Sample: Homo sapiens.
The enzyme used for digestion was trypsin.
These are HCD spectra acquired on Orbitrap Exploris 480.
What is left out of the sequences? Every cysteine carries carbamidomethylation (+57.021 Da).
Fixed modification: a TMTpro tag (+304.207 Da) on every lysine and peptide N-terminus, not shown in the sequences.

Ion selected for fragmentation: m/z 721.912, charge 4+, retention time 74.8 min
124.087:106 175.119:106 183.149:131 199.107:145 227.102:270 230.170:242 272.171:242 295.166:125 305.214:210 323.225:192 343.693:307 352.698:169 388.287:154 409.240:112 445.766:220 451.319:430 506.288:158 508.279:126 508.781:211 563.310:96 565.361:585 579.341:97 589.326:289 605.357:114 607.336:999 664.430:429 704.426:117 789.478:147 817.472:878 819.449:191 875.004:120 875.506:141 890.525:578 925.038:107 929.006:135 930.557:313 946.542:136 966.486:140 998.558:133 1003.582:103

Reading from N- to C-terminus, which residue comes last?
K, lysine.

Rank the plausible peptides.
SNTPILVDGKDVM[Oxidation]PEVNK (prob. 0.99)

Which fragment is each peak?
451.319 (y1 +K), 565.361 (y2 +N), 664.430 (y3 +V), 890.525 (y5 +PE), 445.766 (y5^2+), 506.288 (b2 +SN), 607.336 (b3 +T), 817.472 (b5 +PI), 930.557 (b6 +L), 875.004 (b11^2+), 589.326 (b3-H2O), 579.341 (a3), 789.478 (a5), 199.107 (internal-TP), 227.102 (internal-PE), 605.357 (internal-DGK), 704.426 (internal-VDGK), 305.214 (tag ion), 875.506 (b11^2+ iso1)

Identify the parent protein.
Glucose-6-phosphate isomerase (GPI, P06744), residues 107 to 124.